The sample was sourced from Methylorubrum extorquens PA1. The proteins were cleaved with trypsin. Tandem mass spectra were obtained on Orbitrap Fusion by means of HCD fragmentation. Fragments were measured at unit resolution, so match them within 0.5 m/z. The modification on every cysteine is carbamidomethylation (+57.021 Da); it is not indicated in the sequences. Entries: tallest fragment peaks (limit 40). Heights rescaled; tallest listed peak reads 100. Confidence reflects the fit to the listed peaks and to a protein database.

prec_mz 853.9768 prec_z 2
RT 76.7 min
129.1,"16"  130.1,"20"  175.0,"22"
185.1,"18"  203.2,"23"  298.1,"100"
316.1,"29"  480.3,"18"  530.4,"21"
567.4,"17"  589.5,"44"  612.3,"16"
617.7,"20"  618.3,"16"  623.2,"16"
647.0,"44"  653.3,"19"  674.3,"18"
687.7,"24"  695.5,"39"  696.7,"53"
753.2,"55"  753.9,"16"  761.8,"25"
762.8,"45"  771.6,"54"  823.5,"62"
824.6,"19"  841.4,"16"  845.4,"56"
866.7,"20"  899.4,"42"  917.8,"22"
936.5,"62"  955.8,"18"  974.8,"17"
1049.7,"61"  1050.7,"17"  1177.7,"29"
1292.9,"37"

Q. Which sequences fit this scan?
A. TTLVDKLLQQSGTFR [0.99]

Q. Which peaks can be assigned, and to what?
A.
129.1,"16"[?]  130.1,"20"[?]  175.0,"22"[y1 or a2]
185.1,"18"[b2-H2O]  203.2,"23"[b2]  298.1,"100"[b3-H2O]
316.1,"29"[b3]  480.3,"18"[y4]  530.4,"21"[b5]
567.4,"17"[y5]  589.5,"44"[y10++]  612.3,"16"[?]
617.7,"20"[?]  618.3,"16"[?]  623.2,"16"[?]
647.0,"44"[y11++]  653.3,"19"[?]  674.3,"18"[?]
687.7,"24"[y12-H2O++]  695.5,"39"[y6]  696.7,"53"[y12++]
753.2,"55"[y13++]  753.9,"16"[?]  761.8,"25"[?]
762.8,"45"[?]  771.6,"54"[b7]  823.5,"62"[y7]
824.6,"19"[y7 isotope]  841.4,"16"[?]  845.4,"56"[parent-H2O++]
866.7,"20"[b8-H2O]  899.4,"42"[?]  917.8,"22"[?]
936.5,"62"[y8]  955.8,"18"[?]  974.8,"17"[?]
1049.7,"61"[y9]  1050.7,"17"[y9 isotope]  1177.7,"29"[y10]
1292.9,"37"[y11]

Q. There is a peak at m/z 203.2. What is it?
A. At m/z 203.2: b2, corresponding to the first 2 residues (TT), charge 1+.

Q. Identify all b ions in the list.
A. b2, b3, b5 and b7.